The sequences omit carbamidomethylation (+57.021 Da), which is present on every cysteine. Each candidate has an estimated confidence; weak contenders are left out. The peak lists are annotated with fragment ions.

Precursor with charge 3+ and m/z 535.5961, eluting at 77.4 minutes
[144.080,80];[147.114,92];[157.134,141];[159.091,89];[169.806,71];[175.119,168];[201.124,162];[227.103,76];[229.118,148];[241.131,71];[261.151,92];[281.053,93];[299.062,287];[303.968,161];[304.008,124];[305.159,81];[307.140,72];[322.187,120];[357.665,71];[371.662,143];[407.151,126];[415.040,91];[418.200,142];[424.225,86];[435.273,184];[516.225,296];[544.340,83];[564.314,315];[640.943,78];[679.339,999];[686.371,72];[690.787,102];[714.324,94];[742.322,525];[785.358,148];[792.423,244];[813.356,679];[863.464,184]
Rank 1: not identified
Precursor neutral mass: 1603.766 Da

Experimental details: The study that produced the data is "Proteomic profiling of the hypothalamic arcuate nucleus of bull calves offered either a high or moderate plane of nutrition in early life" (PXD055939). Taxonomy: Bos taurus. The sample: material: hypothalamic arcuate nucleus. Digestion: trypsin. Measured on Q Exactive HF (HCD).